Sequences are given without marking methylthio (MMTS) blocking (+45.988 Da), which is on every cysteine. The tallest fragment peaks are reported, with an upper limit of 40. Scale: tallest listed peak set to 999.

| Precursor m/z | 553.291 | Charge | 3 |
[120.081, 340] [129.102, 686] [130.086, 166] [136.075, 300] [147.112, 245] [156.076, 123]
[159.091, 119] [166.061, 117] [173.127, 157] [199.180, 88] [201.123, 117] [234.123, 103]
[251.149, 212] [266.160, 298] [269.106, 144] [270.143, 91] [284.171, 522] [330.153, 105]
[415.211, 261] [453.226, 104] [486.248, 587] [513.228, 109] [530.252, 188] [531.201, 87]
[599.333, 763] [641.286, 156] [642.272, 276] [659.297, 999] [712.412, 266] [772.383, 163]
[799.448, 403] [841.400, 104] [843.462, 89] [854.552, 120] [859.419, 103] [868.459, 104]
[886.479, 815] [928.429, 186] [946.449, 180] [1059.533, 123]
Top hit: KTGENEISSLLAMHK (prob. 0.99)
Mods: none | Matched intensity: 83% | Bond coverage: 10 of 14 | Protein: Cell division control protein 53 (CDC53, Q12018) | Protein positions: 338-352 | Protein's organism: Saccharomyces cerevisiae | Neutral mass: 1656.851 Da
Marked peaks: 129.102 = y1-H2O, 130.086 = y1-NH3, 147.112 = y1, 173.127 = internal-IS-CO, 201.123 = internal-IS, 266.160 = y2-H2O, 269.106 = internal-MH, 270.143 = b3-NH3, 284.171 = y2, 330.153 = b6²⁺, 415.211 = y3, 453.226 = internal-LAMH, 486.248 = y4, 513.228 = b5-NH3, 530.252 = b5, 599.333 = y5, 641.286 = b6-H2O, 642.272 = b6-NH3, 659.297 = b6, 712.412 = y6, 772.383 = b7, 799.448 = y7, 841.400 = b8-H2O, 859.419 = b8, 868.459 = y8-H2O, 886.479 = y8, 928.429 = b9-H2O, 946.449 = b9, 1059.533 = b10

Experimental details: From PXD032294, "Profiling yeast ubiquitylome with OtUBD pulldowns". Taxonomy: Saccharomyces cerevisiae. Recorded for this sample: material: whole cell lysate, affinity pulldown eluate; medium: YPD; time: mid-exponential phase. The digesting enzyme was trypsin. For these measurements the instrument was Q Exactive.